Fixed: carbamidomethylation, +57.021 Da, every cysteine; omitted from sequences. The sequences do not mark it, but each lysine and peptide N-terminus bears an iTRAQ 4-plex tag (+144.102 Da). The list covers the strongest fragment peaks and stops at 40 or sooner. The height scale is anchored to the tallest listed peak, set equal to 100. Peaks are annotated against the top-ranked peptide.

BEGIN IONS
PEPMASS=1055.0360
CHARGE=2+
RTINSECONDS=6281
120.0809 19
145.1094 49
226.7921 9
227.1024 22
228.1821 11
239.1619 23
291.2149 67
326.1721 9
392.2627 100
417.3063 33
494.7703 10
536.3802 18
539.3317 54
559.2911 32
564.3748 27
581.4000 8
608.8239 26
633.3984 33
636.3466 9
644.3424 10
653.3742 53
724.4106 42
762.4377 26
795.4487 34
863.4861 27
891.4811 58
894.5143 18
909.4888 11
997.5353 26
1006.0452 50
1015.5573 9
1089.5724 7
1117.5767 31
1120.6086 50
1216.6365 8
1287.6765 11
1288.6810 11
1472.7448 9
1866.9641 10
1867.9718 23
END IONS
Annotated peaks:
- imm F, 120.0809
- whole tag, 145.1094
- int. EP, 227.1024
- y1, 291.2149
- int. PEV, 326.1721
- y2, 392.2627
- b1, 417.3063
- a2, 536.3802
- y3, 539.3317
- b7-H3PO4^2, 559.2911
- b2, 564.3748
- b8-H3PO4^2, 608.8239
- b3-H3PO4, 633.3984
- y4-NH3, 636.3466
- b9-H3PO4^2, 644.3424
- y4, 653.3742
- y5, 724.4106
- b4-H3PO4, 762.4377
- y6, 795.4487
- b5-H3PO4, 891.4811
- y7, 894.5143
- p-H3PO4^2, 1006.0452
- b7-H3PO4, 1117.5767
- y9, 1120.6086
- b8-H3PO4, 1216.6365
- b9-H3PO4, 1287.6765
- b9-H3PO4 M+1, 1288.6810
Likeliest peptide: KFS[Phospho]EEPEVAANFTK [99%]
Modifications: phosphorylation on S3
Error: +0.8 ppm
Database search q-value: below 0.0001
Organism: Mus musculus
Precursor neutral mass: 2108.057 Da
Residues the ladder does not order: S3-E5, P6-E7

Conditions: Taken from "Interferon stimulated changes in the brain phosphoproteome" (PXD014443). The analysed material came from Mus musculus. Conditions of this sample: material: primary astrocytes; extract: singly phosphorylated peptides; fraction: 2. The protease here was trypsin. Instrument for these spectra: Q Exactive.